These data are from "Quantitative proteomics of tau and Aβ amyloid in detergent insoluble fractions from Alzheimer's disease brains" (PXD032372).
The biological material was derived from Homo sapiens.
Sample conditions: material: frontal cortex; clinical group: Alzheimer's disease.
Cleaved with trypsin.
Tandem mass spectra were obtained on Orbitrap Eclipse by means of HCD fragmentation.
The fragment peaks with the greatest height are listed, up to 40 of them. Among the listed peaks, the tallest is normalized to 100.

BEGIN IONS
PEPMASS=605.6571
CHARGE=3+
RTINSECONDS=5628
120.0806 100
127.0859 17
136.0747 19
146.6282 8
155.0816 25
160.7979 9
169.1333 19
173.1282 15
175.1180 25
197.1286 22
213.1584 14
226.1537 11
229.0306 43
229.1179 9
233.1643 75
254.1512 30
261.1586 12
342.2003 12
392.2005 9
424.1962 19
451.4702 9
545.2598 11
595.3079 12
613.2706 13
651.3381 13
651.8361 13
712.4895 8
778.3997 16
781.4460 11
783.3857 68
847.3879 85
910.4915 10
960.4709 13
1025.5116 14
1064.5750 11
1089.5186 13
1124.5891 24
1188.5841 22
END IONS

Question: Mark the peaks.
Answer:
F immonium: 120.0806
int GP-CO: 127.0859
int GP: 155.0816
int PV-CO: 169.1333
y1: 175.1180
int PV: 197.1286
int VI: 213.1584
int VE: 229.1179
a2: 233.1643
int GPV: 254.1512
b2: 261.1586
int IVE: 342.2003
y7-CH4SO 2+: 392.2005
y7 2+: 424.1962
y9 2+: 545.2598
y5: 613.2706
y11 2+: 651.3381
y11 2+ isotope: 651.8361
y7-CH4SO: 783.3857
y7: 847.3879
y8: 960.4709
y9-CH4SO: 1025.5116
y9: 1089.5186
y10-CH4SO: 1124.5891
y10: 1188.5841

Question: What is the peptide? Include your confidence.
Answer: FLGPVIVEIPHFGSM(+15.99)R [high]